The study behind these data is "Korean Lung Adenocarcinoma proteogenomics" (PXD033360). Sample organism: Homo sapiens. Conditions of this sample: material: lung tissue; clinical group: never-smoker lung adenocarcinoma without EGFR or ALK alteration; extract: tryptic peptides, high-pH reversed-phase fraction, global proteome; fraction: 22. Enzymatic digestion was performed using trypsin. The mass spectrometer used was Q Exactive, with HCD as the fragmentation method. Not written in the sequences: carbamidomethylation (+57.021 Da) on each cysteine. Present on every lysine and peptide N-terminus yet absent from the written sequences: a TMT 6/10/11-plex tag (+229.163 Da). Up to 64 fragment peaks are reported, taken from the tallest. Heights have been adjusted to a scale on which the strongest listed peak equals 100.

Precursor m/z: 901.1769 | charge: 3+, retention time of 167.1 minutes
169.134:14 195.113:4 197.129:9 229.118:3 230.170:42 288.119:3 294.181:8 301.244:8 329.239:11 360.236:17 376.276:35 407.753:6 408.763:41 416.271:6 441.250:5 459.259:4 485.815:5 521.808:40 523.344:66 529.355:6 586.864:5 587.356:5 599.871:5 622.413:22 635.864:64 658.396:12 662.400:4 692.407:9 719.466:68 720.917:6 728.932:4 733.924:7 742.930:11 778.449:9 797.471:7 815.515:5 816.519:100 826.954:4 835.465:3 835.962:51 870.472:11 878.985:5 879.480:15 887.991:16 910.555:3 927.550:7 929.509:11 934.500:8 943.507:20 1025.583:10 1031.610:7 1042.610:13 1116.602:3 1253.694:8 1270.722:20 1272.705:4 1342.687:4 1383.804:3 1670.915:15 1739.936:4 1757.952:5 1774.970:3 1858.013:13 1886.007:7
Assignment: VSLERLDLDLTADSQPPVFK (confidence 99%)
Modifications: only the fixed ones
Chemical formula: C116[13C]8H203N27[15N]2O37
Theoretical neutral mass: 2700.5104 Da
Precursor error: -0.6 ppm
Explained intensity: 90%
Backbone bonds with an ion: 17 of 19
Species: Homo sapiens
Order not shown by the fragments: L6-D7, L8-D9
Labelled peaks: internal PV-CO 169.13; internal PP 195.11; internal PV 197.13; internal LD 229.12; intact tag 230.17; internal TAD 288.12; internal PPV 294.18; a1 301.24; b1 329.24; y4++ 360.24; y1 376.28; b5++ 407.75; y5++ 408.76; b2 416.27; internal PPVF 441.25; b7++ 521.81; y2 523.34; b3 529.36; y3 622.41; b9++ 635.86; b4 658.40; b10++ 692.41; y4 719.47; b11-H2O++ 733.92; b11++ 742.93; b12++ 778.45; b5-NH3 797.47; y5 816.52; b13-H2O++ 826.95; b13++ 835.96; b14-H2O++ 870.47; b14++ 879.48; b6-NH3 910.56; y6-NH3 927.55; b15-H2O++ 934.50; b15++ 943.51; b7-NH3 1025.58; y7 1031.61; b7 1042.61; b9-NH3 1253.69; b9 1270.72; b10 1383.80; b13 1670.92; b14-H2O 1739.94; b14 1757.95; a15 1858.01; b15 1886.01